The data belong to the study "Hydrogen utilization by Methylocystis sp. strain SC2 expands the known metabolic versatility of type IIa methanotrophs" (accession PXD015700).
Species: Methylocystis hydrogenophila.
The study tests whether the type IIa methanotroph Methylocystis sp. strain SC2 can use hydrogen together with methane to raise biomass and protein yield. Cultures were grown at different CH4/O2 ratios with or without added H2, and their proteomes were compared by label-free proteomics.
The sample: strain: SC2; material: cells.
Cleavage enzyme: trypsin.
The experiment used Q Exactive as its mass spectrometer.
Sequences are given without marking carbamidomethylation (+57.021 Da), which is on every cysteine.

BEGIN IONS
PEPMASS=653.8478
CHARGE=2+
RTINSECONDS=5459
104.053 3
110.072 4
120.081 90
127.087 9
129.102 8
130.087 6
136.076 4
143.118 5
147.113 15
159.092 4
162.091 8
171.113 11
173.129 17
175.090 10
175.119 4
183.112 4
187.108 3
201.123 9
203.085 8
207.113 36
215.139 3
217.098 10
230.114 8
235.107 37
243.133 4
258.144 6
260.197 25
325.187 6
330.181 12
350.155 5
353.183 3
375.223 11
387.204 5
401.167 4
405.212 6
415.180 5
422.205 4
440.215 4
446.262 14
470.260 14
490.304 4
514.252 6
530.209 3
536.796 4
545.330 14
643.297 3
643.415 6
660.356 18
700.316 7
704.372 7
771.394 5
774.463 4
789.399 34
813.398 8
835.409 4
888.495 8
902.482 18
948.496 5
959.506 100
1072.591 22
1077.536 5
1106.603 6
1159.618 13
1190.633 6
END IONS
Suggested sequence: FSIGLEDVADLK, probability 99%
Chemical formula: C59H95N13O20; Precursor mass error: -0.4 ppm; Share of listed intensity explained: 76%; Cleavages seen: 11 of 11
Assignments: y9 = 959.506, imm. F = 120.081, b2 = 235.107, a2 = 207.113, y7 = 789.399, y2 = 260.197, y10 = 1072.591, y8 = 902.482, y6 = 660.356, internal-SI-CO = 173.129, y1 = 147.113, y5 = 545.330, y4 = 446.262, y11 = 1159.618, b3-H2O = 330.181, internal-IG = 171.113, y3 = 375.223, b2-H2O = 217.098, internal-SI = 201.123, y1-H2O = 129.102, y1-NH3 = 130.087, internal-SIG = 258.144, b4 = 405.212, b4-H2O = 387.204, y7-H2O = 771.394, internal-IG-CO = 143.118, internal-GLED = 415.180, internal-LE = 243.133, y10^2+ = 536.796, internal-SI-H2O = 183.112, internal-DVAD = 401.167, internal-LE-CO = 215.139
Further peaks fit a co-eluting peptide: AMFANMAQALIK, charge 2, m/z 654.84; its peaks: b2 = 203.085, b3 = 350.155, y6 = 643.415, y8 = 888.495, y10 = 1106.603